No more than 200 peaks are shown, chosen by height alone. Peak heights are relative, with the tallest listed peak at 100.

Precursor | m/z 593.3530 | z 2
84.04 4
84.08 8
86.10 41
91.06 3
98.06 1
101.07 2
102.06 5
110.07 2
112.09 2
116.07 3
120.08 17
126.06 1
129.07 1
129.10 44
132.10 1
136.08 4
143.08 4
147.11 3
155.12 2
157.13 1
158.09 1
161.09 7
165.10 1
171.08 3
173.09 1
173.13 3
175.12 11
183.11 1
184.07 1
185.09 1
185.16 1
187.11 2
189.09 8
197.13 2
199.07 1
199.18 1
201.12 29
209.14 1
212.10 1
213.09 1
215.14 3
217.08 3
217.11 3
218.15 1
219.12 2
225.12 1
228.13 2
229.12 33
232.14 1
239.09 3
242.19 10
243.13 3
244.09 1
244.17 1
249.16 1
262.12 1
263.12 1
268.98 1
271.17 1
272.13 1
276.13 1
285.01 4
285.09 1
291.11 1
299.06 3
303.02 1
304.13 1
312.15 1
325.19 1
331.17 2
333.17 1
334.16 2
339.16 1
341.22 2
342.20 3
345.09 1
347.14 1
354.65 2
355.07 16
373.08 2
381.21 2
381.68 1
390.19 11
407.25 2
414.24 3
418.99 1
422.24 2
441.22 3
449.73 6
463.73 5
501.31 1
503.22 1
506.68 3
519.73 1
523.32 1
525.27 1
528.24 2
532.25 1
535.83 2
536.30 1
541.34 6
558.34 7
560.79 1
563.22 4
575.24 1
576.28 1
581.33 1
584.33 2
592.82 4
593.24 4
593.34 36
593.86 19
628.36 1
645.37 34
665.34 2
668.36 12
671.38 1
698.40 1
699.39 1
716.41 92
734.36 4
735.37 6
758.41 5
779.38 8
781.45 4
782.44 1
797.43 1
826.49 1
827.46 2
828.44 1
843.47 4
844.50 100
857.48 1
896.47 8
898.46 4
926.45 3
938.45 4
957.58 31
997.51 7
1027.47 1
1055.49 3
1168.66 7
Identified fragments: 84.08 (imm K-NH3), 86.10 (imm L/I), 112.09 (imm R-NH3), 158.09 (y1-NH3), 175.12 (y1), 201.12 (a2), 229.12 (b2), 242.19 (internal IK), 271.17 (b5++), 342.20 (b3), 414.24 (y8-NH3++), 501.31 (y4), 523.32 (b5-H2O), 535.83 (y10++), 541.34 (b5), 558.34 (y5), 628.36 (b6), 645.37 (y6), 668.36 (b7-NH3), 698.40 (y7-H2O), 699.39 (y7-NH3), 716.41 (y7), 826.49 (y8-H2O), 827.46 (y8-NH3), 844.50 (y8), 957.58 (y9)
Possible identities:
1) DIIKASGNVLR | 99%
PTMs: none | Formula: C51H92N16O16 | Bonds covered: 8 of 10 | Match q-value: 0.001 | Source protein: Protein TAMALIN (TAMALIN, Q7Z6J2) | Protein's organism: Homo sapiens | Observed mass: 1184.691 Da | Order not shown by the fragments: N8-L10
Probable second peptide in the scan: TSTDISSLYAK (2+), giving 147.11 (y1), 189.09 (b2), 218.15 (y2), 381.21 (y3), 581.33 (y5), 781.45 (y7), 896.47 (y8)

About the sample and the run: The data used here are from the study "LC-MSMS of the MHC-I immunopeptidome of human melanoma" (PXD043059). The sample was prepared from Homo sapiens. The sample: extract: MHC class I immunoprecipitated peptides. Protease: none. The mass spectrometer used for acquisition was orbitrap.